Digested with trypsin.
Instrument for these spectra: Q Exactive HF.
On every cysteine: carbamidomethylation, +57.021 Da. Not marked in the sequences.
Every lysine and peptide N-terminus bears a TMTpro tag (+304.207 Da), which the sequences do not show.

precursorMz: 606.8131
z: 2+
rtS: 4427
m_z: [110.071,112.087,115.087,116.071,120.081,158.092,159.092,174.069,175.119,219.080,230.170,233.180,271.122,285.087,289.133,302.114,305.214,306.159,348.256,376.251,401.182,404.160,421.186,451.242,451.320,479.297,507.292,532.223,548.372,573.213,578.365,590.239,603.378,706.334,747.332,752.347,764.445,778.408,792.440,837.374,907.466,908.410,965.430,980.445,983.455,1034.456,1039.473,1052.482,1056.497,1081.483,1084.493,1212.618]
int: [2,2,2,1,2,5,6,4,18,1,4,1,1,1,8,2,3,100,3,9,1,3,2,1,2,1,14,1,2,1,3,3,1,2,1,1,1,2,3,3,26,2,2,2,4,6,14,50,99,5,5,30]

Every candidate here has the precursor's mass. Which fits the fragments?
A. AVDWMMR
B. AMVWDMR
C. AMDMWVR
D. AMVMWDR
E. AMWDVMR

(B)
b and y ions matched in the spectrum: 5 for A, 9 for B, 5 for C, 5 for D and 7 for E.

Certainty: 0.99
Labelled peaks: immonium R-NH3 = 112.087, y1-NH3 = 158.092, immonium W = 159.092, y1 = 175.119, y2-NH3 = 289.133, int(WD) = 302.114, cleaved tag = 305.214, y2 = 306.159, a1 = 348.256, b1 = 376.251, int(VWD) = 401.182, y3-NH3 = 404.160, y3 = 421.186, a2 = 479.297, b2 = 507.292, int(MVWD) = 532.223, a3 = 578.365, y4-NH3 = 590.239, y5 = 706.334, a4 = 764.445, b4 = 792.440, y6 = 837.374, b5 = 907.466, prec = 1212.618